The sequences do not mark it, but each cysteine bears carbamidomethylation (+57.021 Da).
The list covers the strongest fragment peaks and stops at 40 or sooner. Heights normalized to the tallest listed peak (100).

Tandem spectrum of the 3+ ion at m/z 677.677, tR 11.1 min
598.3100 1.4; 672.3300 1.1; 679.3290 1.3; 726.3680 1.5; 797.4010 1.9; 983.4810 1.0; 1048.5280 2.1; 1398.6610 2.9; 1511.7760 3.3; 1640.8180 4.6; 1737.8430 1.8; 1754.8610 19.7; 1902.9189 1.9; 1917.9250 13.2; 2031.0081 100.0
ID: IYNEISKEAWAQWQHK (secure)
Mods: none
Molecular formula: C94H135N25O26
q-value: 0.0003
Source protein: Probable Fe(2+)-trafficking protein (yggX, P0A8P4)
Residues: 30-45
Observed mass: 2030.009 Da
Peak assignments:
598.3100 → y4+
726.3680 → y5+
797.4010 → y6+
983.4810 → y7+
1048.5280 → b9+
1511.7760 → y12+
1640.8180 → y13+
1737.8430 → y14-NH3+
1754.8610 → y14+
1917.9250 → y15+
2031.0081 → precursor+

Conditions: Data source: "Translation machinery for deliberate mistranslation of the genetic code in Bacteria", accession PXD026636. Biological source: Escherichia coli. Experimental condition: material: affinity-purified GFP-mCherry reporter protein; extract: trypsin and chymotrypsin digest. The proteins were cleaved with trypsin. What were the spectra measured on? timsTOF Pro.